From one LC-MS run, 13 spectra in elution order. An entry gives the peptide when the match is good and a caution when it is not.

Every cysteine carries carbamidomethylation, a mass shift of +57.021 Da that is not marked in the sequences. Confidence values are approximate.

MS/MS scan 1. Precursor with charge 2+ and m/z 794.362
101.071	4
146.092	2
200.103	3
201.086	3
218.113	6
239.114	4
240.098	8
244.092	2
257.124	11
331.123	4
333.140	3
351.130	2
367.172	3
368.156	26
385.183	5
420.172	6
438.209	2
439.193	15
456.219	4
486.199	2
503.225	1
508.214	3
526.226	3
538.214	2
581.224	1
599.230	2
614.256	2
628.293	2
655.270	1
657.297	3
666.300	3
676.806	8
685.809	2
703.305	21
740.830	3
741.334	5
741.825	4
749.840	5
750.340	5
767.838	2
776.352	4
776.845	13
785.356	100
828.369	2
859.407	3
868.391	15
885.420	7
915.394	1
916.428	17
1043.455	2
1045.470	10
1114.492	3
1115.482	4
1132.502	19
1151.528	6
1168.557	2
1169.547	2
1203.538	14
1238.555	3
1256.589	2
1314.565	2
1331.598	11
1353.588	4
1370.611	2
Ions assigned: y2 +QA 218.113; y3 +D 333.140; y4 +S 420.172; y6 +PW 703.305; y7 +R 859.407; y8 +G 916.428; y9 +E 1045.470; y10 +S 1132.502; y11 +A 1203.538; y12 +Q 1331.598; y12 2+ 666.300; b2 +QQ 257.124; b3 +Q 385.183; b4 +A 456.219; b8 885.420; b10 +PW 1168.557; b11 2+ +S 628.293; b12 +D 1370.611; b12 2+ 685.809; b13 2+ +Q 749.840; y2-H2O 200.103; y2-NH3 201.086; y10-H2O 1114.492; y10-NH3 1115.482; y12-NH3 1314.565; y12-H2O 2+ 657.297; b2-H2O 239.114; b2-NH3 240.098; b3-H2O 367.172; b3-NH3 368.156; b4-H2O 438.209; b4-NH3 439.193; b5-NH3 526.226; b6-NH3 655.270; b8-NH3 868.391; b10-NH3 1151.528; b11-NH3 1238.555; b12-NH3 1353.588; b12-H2O 2+ 676.806; b13-H2O 2+ 740.830; a1 101.071; p-H2O 2+ 785.356; DQ internal 244.092; SDQ internal 331.123; PWSD internal 486.199; PWSDQ internal 614.256; b13-H2O 2+ isotope 741.334; b13 2+ isotope 750.340
Likeliest peptide: QQQASEGRPWSDQA
Confidence: 0.99
Runners-up: none
Theoretical neutral mass: 1586.7073 Da | Share of listed intensity explained: 90% | Bonds covered: 11 of 13 | Observed mass: 1586.709 Da

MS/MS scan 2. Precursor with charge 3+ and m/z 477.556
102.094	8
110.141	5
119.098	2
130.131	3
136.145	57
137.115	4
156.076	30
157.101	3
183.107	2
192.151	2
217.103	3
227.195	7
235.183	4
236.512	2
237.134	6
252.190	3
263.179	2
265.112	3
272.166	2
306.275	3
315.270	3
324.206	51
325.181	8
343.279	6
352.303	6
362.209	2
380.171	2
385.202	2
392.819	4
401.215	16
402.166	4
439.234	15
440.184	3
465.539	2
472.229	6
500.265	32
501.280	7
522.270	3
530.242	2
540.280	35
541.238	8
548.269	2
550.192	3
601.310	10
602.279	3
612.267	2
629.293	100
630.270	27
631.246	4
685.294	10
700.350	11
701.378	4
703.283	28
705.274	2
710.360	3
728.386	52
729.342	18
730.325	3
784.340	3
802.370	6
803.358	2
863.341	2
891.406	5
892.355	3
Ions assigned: y1 +H 156.076; y7 802.370; b5 629.293; b7 +VY 891.406; y6-H2O 685.294; b5-NH3 612.267; b6-H2O 710.360
Likeliest peptide: RDEVEVYTDPAH
Confidence: 0.65
Runners-up: another sequence or form (confidence 0.35)
Observed mass: 1429.646 Da

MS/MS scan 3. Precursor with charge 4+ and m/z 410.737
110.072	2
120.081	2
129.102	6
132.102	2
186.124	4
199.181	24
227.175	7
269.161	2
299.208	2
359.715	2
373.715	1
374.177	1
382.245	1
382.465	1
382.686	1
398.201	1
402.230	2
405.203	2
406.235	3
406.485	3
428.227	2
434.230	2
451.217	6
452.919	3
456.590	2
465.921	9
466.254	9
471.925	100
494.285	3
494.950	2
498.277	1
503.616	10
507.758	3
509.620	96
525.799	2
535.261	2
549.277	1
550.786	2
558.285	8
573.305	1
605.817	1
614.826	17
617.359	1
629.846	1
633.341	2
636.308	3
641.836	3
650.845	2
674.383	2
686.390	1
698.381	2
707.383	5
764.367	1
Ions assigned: y1 +L 132.102; y2 +H 269.161; y3 +E 398.201; y4 +H 535.261; y5 +T 636.308; y6 +Q 764.367; y6 2+ 382.686; y7 2+ +H 451.217; y8 2+ +L 507.758; y9 2+ +T 558.285; y10 2+ +I 614.826; y11 3+ +K 452.919; y12 2+ +G 707.383; y12 3+ 471.925; y13 3+ +L 509.620; y13 4+ 382.465; b2 +LL 227.175; b12 2+ 686.390; b13 3+ +H 503.616; y6-NH3 2+ 374.177; y9-H2O 2+ 549.277; y10-H2O 2+ 605.817; y12-H2O 2+ 698.381; a2 199.181; p-H2O 4+ 406.235; p-NH3 4+ 406.485; GK internal 186.124; LGK internal 299.208; immonium H 110.072
Likeliest peptide: LLGKITLHQTHEHL
Confidence: 0.99
Runners-up: none
Theoretical neutral mass: 1638.9206 Da | Share of listed intensity explained: 83% | Bonds covered: 13 of 13 | Observed mass: 1638.919 Da

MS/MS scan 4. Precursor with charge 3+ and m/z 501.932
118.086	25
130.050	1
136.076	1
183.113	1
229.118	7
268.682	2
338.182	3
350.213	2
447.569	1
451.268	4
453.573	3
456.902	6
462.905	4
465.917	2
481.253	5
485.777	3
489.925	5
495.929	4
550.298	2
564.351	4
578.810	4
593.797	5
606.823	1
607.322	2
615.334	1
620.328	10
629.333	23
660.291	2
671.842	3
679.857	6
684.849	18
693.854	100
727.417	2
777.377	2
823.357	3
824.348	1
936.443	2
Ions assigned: y1 +V 118.086; y7 777.377; b3 +LSH 338.182; b4 +L 451.268; b5 +L 564.351; b6 +Y 727.417; b8 2+ +SR 485.777; b9 2+ +E 550.298; b10 2+ +G 578.810; b11 2+ +T 629.333; b12 2+ +E 693.854; y2-H2O 229.118; b2-H2O 183.113; b11-H2O 2+ 620.328; b12-H2O 2+ 684.849; p-H2O 3+ 495.929; immonium Y 136.076
Likeliest peptide: LSHLLYSREGTEV
Confidence: 0.99
Runners-up: none
Theoretical neutral mass: 1502.7729 Da | Share of listed intensity explained: 79% | Bonds covered: 9 of 12 | Observed mass: 1502.774 Da

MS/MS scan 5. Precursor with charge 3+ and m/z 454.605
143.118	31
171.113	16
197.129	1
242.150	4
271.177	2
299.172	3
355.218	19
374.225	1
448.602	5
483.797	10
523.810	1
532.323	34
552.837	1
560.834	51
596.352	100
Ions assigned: y9 2+ 483.797; y10 2+ +P 532.323; y11 2+ +G 560.834; y11 3+ 374.225; y12 2+ +A 596.352; b2 +GL 171.113; b3 +A 242.150; b4 +G 299.172; y10-NH3 2+ 523.810; a2 143.118; a4 271.177; p-H2O 3+ 448.602
Likeliest peptide: GLAGPPLRPGLARS
Confidence: 0.90
Runners-up: none
Theoretical neutral mass: 1360.7939 Da | Share of listed intensity explained: 92% | Bonds covered: 4 of 13 | Observed mass: 1360.793 Da

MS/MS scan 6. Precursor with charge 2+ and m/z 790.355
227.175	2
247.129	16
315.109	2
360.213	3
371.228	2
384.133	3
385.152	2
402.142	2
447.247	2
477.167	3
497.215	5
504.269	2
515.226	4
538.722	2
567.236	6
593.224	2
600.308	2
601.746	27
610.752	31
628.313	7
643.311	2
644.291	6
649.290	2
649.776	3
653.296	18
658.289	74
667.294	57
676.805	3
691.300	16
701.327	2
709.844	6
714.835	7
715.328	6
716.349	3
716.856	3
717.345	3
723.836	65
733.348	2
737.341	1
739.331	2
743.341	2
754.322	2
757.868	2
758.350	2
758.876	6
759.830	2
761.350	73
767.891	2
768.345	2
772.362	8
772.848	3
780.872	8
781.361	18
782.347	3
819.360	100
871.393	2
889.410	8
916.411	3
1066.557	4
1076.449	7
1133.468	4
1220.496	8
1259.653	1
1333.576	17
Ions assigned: y2 +ID 247.129; y3 +I 360.213; y4 +S 447.247; y5 +G 504.269; y7 +PC 761.350; y8 +Q 889.410; y11 +RTI 1259.653; b3 +CCR 477.167; b5 +TI 691.300; b6 +Q 819.360; b7 +P 916.411; b8 +C 1076.449; b8 2+ 538.722; b9 +G 1133.468; b9 2+ 567.236; b10 +S 1220.496; b10 2+ 610.752; b11 +I 1333.576; b11 2+ 667.294; b12 2+ +I 723.836; y7-H2O 743.341; y8-H2O 871.393; y12-H2O 2+ 701.327; b10-H2O 2+ 601.746; b11-H2O 2+ 658.289; b12-H2O 2+ 714.835; b12-NH3 2+ 715.328; II internal 227.175; GSII internal 371.228; PCGS internal 402.142; PCGSI internal 515.226; PCGSII internal 628.313
Likeliest peptide: CCRTIQPCGSIID
Confidence: 0.99
Runners-up: none
Theoretical neutral mass: 1578.6953 Da | Share of listed intensity explained: 81% | Bonds covered: 10 of 12 | Observed mass: 1578.695 Da

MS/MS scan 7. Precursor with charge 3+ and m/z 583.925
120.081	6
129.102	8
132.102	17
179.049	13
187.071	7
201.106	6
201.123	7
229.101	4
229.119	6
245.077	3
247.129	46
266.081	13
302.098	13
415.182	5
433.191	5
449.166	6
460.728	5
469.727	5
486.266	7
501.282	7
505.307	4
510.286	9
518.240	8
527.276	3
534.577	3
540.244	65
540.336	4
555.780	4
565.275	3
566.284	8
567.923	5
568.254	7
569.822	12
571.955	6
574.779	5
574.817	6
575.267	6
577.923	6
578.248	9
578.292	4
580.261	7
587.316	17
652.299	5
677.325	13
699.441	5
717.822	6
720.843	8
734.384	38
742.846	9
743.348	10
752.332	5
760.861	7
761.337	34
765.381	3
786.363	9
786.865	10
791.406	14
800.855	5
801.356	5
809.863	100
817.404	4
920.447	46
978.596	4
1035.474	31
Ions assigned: y1 +C 179.049; y2 +S 266.081; y10 2+ 652.299; y11 2+ +M 717.822; y12 2+ +S 761.337; y13 2+ +P 809.863; y13 3+ 540.244; b2 +MP 229.101; b11 2+ 677.325; b12 2+ +M 742.846; b13 2+ +S 786.363; y12-H2O 2+ 752.332; y13-H2O 2+ 800.855; y13-NH3 2+ 801.356; a2 201.106; p-H2O 3+ 577.923; p-NH3 3+ 578.248; b12 2+ isotope 743.348; b13 2+ isotope 786.865
Likeliest peptide: MPSMLEHVKHYMSC
Confidence: 0.99
Runners-up: none
Theoretical neutral mass: 1748.7507 Da | Share of listed intensity explained: 43% | Bonds covered: 7 of 13 | Observed mass: 1748.753 Da

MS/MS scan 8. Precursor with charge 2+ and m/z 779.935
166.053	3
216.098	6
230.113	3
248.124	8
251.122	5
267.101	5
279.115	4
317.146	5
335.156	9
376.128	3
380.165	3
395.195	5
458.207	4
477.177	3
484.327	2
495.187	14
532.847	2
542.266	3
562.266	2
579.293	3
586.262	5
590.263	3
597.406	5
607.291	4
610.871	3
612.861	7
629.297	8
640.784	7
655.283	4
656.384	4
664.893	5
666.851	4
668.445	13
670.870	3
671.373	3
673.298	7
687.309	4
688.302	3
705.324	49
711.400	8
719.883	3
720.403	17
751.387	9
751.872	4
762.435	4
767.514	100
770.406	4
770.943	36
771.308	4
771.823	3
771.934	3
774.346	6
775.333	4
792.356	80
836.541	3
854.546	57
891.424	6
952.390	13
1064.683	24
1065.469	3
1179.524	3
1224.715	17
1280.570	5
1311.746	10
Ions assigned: y2 +QT 248.124; y3 +S 335.156; y4 +C 495.187; y6 +PL 705.324; y7 +S 792.356; y8 +V 891.424; y12 2+ 666.851; b4 484.327; b5 +L 597.406; b6 +A 668.445; b7 +V 767.514; b8 +S 854.546; b10 +PL 1064.683; b10 2+ 532.847; b11 +C 1224.715; b11 2+ 612.861; b12 +S 1311.746; b13 2+ +Q 720.403; y2-H2O 230.113; y3-H2O 317.146; y4-H2O 477.177; y5-H2O 590.263; y6-H2O 687.309; y6-NH3 688.302; y7-H2O 774.346; y7-NH3 775.333; b8-H2O 836.541; b13-H2O 2+ 711.400; SQ internal 216.098; CSQ internal 376.128; SPLC internal 458.207; PLCSQ internal 586.262
Likeliest peptide: LLTRLAVSPLCSQT
Confidence: 0.99
Runners-up: none
Theoretical neutral mass: 1557.8549 Da | Share of listed intensity explained: 73% | Bonds covered: 10 of 13 | Observed mass: 1557.855 Da

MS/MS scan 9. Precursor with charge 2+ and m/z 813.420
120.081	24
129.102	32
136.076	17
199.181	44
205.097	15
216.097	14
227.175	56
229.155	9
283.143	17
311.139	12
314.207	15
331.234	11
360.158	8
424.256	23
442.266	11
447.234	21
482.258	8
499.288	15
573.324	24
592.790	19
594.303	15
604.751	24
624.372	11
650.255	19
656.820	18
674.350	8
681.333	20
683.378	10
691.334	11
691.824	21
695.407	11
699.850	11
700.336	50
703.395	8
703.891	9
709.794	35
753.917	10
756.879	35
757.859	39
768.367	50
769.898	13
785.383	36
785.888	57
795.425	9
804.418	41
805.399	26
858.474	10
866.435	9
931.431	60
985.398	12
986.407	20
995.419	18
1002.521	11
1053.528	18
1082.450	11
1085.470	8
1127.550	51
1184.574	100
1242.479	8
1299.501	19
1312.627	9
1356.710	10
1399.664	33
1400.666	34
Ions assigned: y1 +W 205.097; y4 +KGG 447.234; y5 +F 594.303; y6 +S 681.333; y7 +S 768.367; y8 +Y 931.431; y10 +PV 1127.550; y11 +G 1184.574; y11 2+ 592.790; y12 +Q 1312.627; y12 2+ 656.820; y13 +S 1399.664; y13 2+ 700.336; y14 2+ +L 756.879; b2 +IL 227.175; b3 +S 314.207; b4 +Q 442.266; b5 +G 499.288; b7 +PV 695.407; b8 +Y 858.474; y13-H2O 2+ 691.334; y13-NH3 2+ 691.824; b4-H2O 424.256; b5-NH3 482.258; b13-NH3 2+ 674.350; a2 199.181; p-H2O 2+ 804.418; SQ internal 216.097; immonium F 120.081; immonium Y 136.076; y13 isotope 1400.666
Likeliest peptide: ILSQGPVYSSFKGGW
Confidence: 0.99
Runners-up: none
Theoretical neutral mass: 1624.8249 Da | Share of listed intensity explained: 60% | Bonds covered: 11 of 14 | Observed mass: 1624.825 Da

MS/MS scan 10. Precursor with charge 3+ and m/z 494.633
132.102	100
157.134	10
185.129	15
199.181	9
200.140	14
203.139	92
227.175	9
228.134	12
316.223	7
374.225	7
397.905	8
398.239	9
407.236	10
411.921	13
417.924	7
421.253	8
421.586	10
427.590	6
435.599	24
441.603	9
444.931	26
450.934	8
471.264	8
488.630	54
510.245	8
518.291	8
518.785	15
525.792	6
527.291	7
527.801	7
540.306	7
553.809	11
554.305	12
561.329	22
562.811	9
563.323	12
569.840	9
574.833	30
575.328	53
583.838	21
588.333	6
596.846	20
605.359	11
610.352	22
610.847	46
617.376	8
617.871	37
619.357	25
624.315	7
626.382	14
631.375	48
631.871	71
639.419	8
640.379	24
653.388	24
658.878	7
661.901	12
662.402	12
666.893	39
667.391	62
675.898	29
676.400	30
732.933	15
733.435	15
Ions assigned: y1 +L 132.102; y2 +A 203.139; y3 +L 316.223; b2 +QV 228.134; b9 2+ 527.291; b10 2+ +L 583.838; b11 2+ +L 640.379; b12 2+ +A 675.898; y2-H2O 185.129; b4-H2O 510.245; b5-NH3 624.315; b9-H2O 2+ 518.291; b9-NH3 2+ 518.785; b10-H2O 2+ 574.833; b10-NH3 2+ 575.328; b11-H2O 2+ 631.375; b11-NH3 2+ 631.871; b12-H2O 2+ 666.893; b12-NH3 2+ 667.391; a2 200.140; p-H2O 3+ 488.630; LL-CO internal 199.181; LL internal 227.175; b12 2+ isotope 676.400
Likeliest peptide: QVYHIGKQVLLAL
Confidence: 0.90
Runners-up: none
Theoretical neutral mass: 1480.8766 Da | Share of listed intensity explained: 59% | Bonds covered: 5 of 12 | Observed mass: 1480.877 Da

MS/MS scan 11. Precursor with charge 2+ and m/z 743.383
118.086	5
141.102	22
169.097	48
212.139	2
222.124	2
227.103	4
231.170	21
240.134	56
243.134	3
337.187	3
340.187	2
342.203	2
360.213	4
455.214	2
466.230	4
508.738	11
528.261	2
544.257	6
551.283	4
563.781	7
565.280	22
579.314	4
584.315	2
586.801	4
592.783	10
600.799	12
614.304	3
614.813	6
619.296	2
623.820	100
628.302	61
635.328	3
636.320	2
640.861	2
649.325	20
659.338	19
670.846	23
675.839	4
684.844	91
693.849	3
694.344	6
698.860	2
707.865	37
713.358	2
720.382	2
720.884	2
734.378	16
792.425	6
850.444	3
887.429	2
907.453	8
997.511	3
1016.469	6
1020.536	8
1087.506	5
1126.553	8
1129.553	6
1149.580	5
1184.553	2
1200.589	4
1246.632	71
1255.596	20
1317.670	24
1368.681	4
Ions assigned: y1 +V 118.086; y2 +L 231.170; y3 +E 360.213; y5 +FE 636.320; y6 +R 792.425; y7 +D 907.453; y8 +L 1020.536; y9 +E 1149.580; y10 +P 1246.632; y10 2+ 623.820; y11 +A 1317.670; y11 2+ 659.338; y12 2+ +P 707.865; b2 +AP 169.097; b3 +A 240.134; b4 +P 337.187; b5 +E 466.230; b6 +L 579.314; b7 +D 694.344; b8 +R 850.444; b9 +F 997.511; b10 +E 1126.553; b10 2+ 563.781; b11 +E 1255.596; b11 2+ 628.302; b12 +L 1368.681; b12 2+ 684.844; y3-H2O 342.203; y10-H2O 2+ 614.813; y12-H2O 2+ 698.860; b3-H2O 222.124; b11-H2O 2+ 619.296; b12-H2O 2+ 675.839; a2 141.102; a3 212.139; p-H2O 2+ 734.378; PE internal 227.103; EL internal 243.134; PEL internal 340.187; PELD internal 455.214
Likeliest peptide: APAPELDRFEELV
Confidence: 0.99
Runners-up: none
Theoretical neutral mass: 1484.7511 Da | Share of listed intensity explained: 82% | Bonds covered: 12 of 12 | Observed mass: 1484.751 Da

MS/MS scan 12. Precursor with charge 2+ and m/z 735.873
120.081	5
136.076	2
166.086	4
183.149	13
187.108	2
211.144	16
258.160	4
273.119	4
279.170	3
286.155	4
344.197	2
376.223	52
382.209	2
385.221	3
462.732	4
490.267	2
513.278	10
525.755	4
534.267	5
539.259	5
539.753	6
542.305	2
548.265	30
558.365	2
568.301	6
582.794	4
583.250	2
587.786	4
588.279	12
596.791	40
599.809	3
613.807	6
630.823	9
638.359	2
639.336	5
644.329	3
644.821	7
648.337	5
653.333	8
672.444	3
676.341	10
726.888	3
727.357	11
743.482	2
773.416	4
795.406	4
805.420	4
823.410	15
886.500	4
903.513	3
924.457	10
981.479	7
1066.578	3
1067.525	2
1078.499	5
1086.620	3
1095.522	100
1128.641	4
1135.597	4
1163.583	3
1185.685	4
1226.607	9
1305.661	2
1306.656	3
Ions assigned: y1 +F 166.086; y2 +L 279.170; y3 +P 376.223; y4 +N 490.267; y6 +TG 648.337; y7 +F 795.406; b3 +DRL 385.221; b4 +Q 513.278; b5 +Y 676.341; b6 +F 823.410; b7 +T 924.457; b7 2+ 462.732; b8 +G 981.479; b9 +N 1095.522; b9 2+ 548.265; b10 2+ +P 596.791; b11 +L 1305.661; b11 2+ 653.333; b9-NH3 1078.499; b9-H2O 2+ 539.259; b9-NH3 2+ 539.753; b10-H2O 2+ 587.786; b10-NH3 2+ 588.279; b11-H2O 2+ 644.329; b11-NH3 2+ 644.821; a9 1067.525; p-NH3 2+ 727.357; PL-CO internal 183.149; PL internal 211.144; TGN internal 273.119; GNPL internal 382.209; immonium F 120.081; immonium Y 136.076; b11 isotope 1306.656
Likeliest peptide: DRLQYFTGNPLF
Confidence: 0.99
Runners-up: none
Theoretical neutral mass: 1469.7303 Da | Share of listed intensity explained: 78% | Bonds covered: 9 of 11 | Observed mass: 1469.731 Da

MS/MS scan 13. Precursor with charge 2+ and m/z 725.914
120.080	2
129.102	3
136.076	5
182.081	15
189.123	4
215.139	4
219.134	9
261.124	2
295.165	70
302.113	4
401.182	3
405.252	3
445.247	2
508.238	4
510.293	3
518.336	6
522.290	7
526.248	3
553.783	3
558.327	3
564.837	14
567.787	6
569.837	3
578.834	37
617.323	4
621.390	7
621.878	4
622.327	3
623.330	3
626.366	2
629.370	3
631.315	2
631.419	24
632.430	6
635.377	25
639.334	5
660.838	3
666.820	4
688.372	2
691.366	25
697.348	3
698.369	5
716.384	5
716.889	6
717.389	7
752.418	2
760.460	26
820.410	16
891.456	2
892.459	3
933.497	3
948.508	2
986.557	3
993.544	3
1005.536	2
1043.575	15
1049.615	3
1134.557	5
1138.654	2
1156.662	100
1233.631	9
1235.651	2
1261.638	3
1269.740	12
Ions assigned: y1 +Y 182.081; y2 +I 295.165; y6 691.366; y7 +E 820.410; y8 +L 933.497; b3 +KYL 405.252; b4 +L 518.336; b5 +L 631.419; b6 +E 760.460; b8 +PE 986.557; b9 +G 1043.575; b9 2+ 522.290; b10 +I 1156.662; b10 2+ 578.834; b11 +I 1269.740; b11 2+ 635.377; b10-H2O 1138.654; b11-H2O 2+ 626.366; PEGII internal 510.293; immonium Y 136.076
Likeliest peptide: KYLLLEPEGIIY
Confidence: 0.99
Runners-up: none
Theoretical neutral mass: 1449.8119 Da | Share of listed intensity explained: 69% | Bonds covered: 8 of 11 | Observed mass: 1449.813 Da

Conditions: Conditions of this sample: run type: standard. Fragmentation mode: HCD. The peptides are synthetic standards.